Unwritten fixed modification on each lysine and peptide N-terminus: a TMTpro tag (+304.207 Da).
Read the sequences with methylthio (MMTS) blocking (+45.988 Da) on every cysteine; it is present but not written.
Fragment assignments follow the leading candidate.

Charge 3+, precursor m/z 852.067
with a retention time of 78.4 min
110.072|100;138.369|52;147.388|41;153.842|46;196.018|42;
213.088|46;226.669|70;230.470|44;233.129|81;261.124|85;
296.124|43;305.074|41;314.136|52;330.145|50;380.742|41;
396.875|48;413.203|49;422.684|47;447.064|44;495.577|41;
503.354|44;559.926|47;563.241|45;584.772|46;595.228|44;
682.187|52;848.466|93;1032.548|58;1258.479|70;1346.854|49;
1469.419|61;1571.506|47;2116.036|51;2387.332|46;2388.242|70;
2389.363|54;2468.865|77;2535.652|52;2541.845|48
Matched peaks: y2+ +HC at 305.074, b2+ +VV at 503.354, b5+ +ETD at 848.466, b7+ +PS at 1032.548, H immonium at 110.072
Peptide matches:
1) VVETDPSPYCIVAPDTVIHC [low, 60%]

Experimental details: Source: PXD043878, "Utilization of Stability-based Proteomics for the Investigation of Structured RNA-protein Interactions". Origin (species): Homo sapiens. For digestion, trypsin was used. Instrument: Orbitrap Exploris 480; fragmentation: HCD.